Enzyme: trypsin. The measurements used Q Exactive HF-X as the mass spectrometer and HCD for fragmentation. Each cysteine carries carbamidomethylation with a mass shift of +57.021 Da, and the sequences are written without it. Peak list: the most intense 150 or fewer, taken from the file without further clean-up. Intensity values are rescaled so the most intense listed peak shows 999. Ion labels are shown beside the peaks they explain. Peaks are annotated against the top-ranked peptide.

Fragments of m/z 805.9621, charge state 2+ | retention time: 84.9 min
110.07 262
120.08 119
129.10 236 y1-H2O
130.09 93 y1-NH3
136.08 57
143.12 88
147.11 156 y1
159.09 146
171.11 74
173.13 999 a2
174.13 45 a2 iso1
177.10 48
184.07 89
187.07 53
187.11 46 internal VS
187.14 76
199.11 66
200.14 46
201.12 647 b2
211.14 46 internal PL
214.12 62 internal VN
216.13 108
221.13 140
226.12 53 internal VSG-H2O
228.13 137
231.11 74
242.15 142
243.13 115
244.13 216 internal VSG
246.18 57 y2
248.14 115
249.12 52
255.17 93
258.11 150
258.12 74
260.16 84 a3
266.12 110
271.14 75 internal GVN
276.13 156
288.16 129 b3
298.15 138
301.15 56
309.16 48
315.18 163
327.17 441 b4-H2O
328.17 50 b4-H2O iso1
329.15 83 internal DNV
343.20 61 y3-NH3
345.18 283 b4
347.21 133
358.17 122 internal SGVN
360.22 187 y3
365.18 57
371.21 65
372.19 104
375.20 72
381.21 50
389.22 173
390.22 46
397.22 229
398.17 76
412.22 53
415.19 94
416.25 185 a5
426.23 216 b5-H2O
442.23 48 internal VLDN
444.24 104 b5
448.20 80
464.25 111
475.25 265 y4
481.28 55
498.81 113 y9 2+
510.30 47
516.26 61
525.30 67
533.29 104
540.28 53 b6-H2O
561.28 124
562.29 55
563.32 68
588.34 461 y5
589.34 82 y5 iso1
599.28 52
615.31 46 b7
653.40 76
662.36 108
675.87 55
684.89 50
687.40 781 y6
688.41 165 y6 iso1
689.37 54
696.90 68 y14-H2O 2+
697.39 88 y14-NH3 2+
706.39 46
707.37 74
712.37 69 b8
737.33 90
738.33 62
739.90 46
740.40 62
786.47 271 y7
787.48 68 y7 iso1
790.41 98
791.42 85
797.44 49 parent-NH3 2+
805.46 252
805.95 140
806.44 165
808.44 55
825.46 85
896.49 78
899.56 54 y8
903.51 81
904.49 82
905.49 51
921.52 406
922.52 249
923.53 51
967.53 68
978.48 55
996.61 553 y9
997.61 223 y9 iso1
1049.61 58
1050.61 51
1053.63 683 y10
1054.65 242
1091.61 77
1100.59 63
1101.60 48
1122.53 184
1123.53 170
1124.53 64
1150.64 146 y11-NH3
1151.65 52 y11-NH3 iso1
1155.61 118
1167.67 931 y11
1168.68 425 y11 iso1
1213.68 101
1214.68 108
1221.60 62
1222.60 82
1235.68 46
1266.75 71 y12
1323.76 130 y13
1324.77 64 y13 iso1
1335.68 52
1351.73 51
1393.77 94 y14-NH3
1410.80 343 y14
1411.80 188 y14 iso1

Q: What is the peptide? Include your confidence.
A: TVSGVNGPLVVLDNVK
Estimated confidence: very strong, 99%
Not ruled out: -

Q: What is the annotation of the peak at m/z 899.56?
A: The peak at m/z 899.56 is y8: the last 8 residues (LVVLDNVK), charge 1+.

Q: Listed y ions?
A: y1, y2, y3, y4, y5, y6, y7, y8, y9, y10, y11, y12, y13 and y14.

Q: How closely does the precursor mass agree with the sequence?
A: Error in ppm: +3.6 (calculated m/z 805.9592).